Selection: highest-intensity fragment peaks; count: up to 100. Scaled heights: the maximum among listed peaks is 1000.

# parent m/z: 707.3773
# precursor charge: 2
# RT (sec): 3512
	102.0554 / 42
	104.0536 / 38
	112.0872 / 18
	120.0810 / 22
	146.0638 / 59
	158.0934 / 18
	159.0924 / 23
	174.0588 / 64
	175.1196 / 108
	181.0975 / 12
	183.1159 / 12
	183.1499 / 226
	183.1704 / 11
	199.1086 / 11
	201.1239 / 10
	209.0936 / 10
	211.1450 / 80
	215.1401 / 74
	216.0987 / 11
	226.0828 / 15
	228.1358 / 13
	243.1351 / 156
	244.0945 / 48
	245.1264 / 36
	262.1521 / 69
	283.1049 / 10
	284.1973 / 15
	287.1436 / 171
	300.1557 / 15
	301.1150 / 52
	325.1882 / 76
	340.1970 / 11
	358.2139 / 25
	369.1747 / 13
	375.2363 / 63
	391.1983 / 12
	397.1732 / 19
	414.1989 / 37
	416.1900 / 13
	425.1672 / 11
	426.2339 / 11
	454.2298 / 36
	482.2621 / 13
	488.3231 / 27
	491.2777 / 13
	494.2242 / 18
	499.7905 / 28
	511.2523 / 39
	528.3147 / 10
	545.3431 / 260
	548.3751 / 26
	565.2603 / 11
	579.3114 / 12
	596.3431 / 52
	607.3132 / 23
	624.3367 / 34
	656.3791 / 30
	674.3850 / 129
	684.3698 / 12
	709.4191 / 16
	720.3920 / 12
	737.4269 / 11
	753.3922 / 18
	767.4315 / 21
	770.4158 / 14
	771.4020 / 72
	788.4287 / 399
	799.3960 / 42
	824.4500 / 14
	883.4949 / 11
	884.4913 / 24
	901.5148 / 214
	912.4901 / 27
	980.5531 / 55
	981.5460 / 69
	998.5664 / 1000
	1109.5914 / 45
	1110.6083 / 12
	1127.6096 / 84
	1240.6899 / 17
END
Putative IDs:
1. (ac)-MLEPLNEGLLSR (prob. 0.99)
Intensity explained: 89% | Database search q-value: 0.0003 | Residues the ladder does not order: none
Fragment assignments:
102.0554	imm E
104.0536	imm M
112.0872	imm R-NH3
146.0638	a1
158.0934	y1-NH3
174.0588	b1
175.1196	y1
183.1499	int. PL-CO
201.1239	int. LS
211.1450	int. PL
215.1401	int. LE-CO
216.0987	int. NE-CO
226.0828	int. NE-H2O
228.1358	int. LN
243.1351	int. LE
244.0945	int. NE
245.1264	y2-NH3
262.1521	y2
283.1049	int. NEG-H2O
284.1973	int. GLL
287.1436	b2
300.1557	int. EGL
301.1150	int. NEG
325.1882	int. PLN
358.2139	y3-NH3
375.2363	y3
414.1989	int. LNEG
416.1900	b3
454.2298	int. EPLN
488.3231	y4
491.2777	y9-NH3++
499.7905	y9++
511.2523	int. PLNEG
528.3147	y5-NH3
545.3431	y5
624.3367	int. PLNEGL
656.3791	y6-H2O
674.3850	y6
770.4158	y7-H2O
771.4020	y7-NH3
788.4287	y7
883.4949	y8-H2O
884.4913	y8-NH3
901.5148	y8
980.5531	y9-H2O
981.5460	y9-NH3
998.5664	y9
1109.5914	y10-H2O
1127.6096	y10
1240.6899	y11

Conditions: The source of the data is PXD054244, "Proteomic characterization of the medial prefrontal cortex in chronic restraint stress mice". Source species: Mus musculus. Enzyme used for proteolysis: trypsin. The instrument was Orbitrap Fusion Lumos.